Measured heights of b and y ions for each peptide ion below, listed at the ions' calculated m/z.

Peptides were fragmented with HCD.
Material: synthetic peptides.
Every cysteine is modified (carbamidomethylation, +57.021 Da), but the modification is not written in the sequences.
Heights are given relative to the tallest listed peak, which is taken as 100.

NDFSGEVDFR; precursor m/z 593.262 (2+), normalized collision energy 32
175.12	9	y1
230.08	73	b2
322.19	100	y2
377.15	36	b3
437.21	12	y3
464.18	3	b4
536.28	19	y4
665.33	9	y5
722.35	55	y6
809.38	92	y7
956.45	44	y8
1071.47	5	y9

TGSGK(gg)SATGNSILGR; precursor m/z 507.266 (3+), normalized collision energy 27
159.08	42	b2
175.12	12	y1
229.66	2	y4^2
232.14	34	y2
246.11	8	b3
345.22	100	y3
352.17	4	b7^2
402.70	5	b8^2
409.23	7	y8^2
431.21	4	b9^2
458.31	46	y4
531.74	7	b11^2
545.27	10	b5
545.34	55	y5
588.29	3	b12^2
609.33	13	y11^2
632.30	7	b6
637.84	9	y12^2
659.38	30	y6
703.34	23	b7
709.87	13	y14^2
716.40	57	y7
804.38	10	b8
817.45	24	y8
861.41	9	b9
888.49	8	y9
975.52	19	y10
1062.48	6	b11

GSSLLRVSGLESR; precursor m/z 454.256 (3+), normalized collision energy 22
145.06	10	b2
232.09	2	b3
252.64	2	y4^2
262.15	6	y2
281.15	3	y5^2
307.68	2	b6^2
324.67	3	y6^2
345.18	2	b4
357.22	1	b7^2
391.19	10	y3
400.73	1	b8^2
429.25	2	b9^2
452.25	14	y8^2
504.28	3	y4
508.80	81	y9^2
561.30	13	y5
565.34	41	y10^2
608.85	100	y11^2
614.36	3	b6
648.33	7	y6
713.43	2	b7
747.40	3	y7
800.46	1	b8

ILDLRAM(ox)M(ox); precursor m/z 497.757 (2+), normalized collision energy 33
166.05	8	y1
227.18	18	b2
313.09	2	y2
342.20	8	b3
384.13	3	y3
441.21	2	y7^2
540.23	6	y4
611.39	4	b5
653.31	30	y5
682.42	1	b6
768.34	100	y6
829.46	4	b7
881.42	38	y7

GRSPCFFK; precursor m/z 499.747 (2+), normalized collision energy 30
147.11	62	y1
214.13	9	b2
279.63	14	b5^2
294.18	44	y2
301.16	6	b3
349.67	2	y5^2
353.16	15	b6^2
393.19	2	y6^2
426.69	4	b7^2
441.25	9	y3
471.24	1	y7^2
558.25	61	b5
601.28	4	y4
698.33	10	y5
705.31	100	b6
785.37	14	y6
852.38	60	b7